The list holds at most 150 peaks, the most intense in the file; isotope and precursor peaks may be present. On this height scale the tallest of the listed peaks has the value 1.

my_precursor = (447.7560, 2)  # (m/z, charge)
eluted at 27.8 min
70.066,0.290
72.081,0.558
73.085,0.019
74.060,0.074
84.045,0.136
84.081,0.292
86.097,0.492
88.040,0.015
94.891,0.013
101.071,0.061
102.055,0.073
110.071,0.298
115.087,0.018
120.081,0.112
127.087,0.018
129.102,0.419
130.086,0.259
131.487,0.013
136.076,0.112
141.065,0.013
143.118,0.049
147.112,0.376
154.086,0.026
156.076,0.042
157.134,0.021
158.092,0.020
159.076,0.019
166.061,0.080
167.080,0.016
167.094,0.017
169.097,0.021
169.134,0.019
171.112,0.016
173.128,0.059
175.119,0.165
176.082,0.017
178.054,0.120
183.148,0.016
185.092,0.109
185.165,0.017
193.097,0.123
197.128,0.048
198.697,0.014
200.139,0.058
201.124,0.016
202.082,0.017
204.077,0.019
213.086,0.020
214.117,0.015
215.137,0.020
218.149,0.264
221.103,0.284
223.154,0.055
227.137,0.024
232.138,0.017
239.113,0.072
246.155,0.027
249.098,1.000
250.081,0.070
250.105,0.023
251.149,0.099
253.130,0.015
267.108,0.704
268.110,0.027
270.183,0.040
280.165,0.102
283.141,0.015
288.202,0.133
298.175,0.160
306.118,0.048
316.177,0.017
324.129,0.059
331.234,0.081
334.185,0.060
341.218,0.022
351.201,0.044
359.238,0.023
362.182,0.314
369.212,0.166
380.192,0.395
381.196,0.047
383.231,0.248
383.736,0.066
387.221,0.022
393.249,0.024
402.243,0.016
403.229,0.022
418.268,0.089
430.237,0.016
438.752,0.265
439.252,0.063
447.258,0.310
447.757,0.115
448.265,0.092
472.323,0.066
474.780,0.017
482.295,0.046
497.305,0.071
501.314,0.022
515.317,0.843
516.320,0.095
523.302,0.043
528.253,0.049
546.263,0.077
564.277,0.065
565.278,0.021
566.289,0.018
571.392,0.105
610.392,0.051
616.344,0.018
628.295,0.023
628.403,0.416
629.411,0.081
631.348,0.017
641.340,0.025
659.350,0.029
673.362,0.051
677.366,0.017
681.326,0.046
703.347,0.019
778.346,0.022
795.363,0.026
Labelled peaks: 147.11 -> y1 | 218.15 -> y2 | 331.23 -> y3 | 418.27 -> y4 | 515.32 -> y5 | 628.40 -> y6 | 383.23 -> y7^2 | 267.11 -> b2 | 380.19 -> b3 | 564.28 -> b5 | 677.37 -> b6 | 129.10 -> y1-H2O | 130.09 -> y1-NH3 | 200.14 -> y2-H2O | 201.12 -> y2-NH3 | 497.31 -> y5-H2O | 610.39 -> y6-H2O | 249.10 -> b2-H2O | 362.18 -> b3-H2O | 546.26 -> b5-H2O | 659.35 -> b6-H2O | 102.06 -> a1 | 239.11 -> a2 | 438.75 -> precursor-H2O^2 | 447.76 -> precursor^2 | 167.08 -> PS-H2O internal | 185.09 -> PS internal | 223.15 -> HL-CO internal | 251.15 -> HL internal | 280.17 -> LPS-H2O internal | 298.18 -> LPS internal | 369.21 -> PSIA internal | 70.07 -> imm(P) | 84.05 -> imm(E-H2O) | 84.08 -> imm(K-NH3) | 86.10 -> imm(L/I) | 110.07 -> imm(H) | 268.11 -> b2+i | 381.20 -> b3+i | 383.74 -> y7^2+i | 439.25 -> precursor-H2O^2+i | 516.32 -> y5+i | 565.28 -> b5+i | 629.41 -> y6+i
Likeliest peptide: EHLPSIAK, 0.99
Chemical formula: C40H67N11O12; Monoisotopic mass: 893.4971 Da; Protein's organism: Amycolatopsis mediterranei; Precursor neutral mass: 893.497 Da

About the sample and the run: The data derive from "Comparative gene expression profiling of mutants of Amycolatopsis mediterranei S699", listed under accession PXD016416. Sample from Amycolatopsis mediterranei S699. Cleaved with trypsin. Measured on Q Exactive.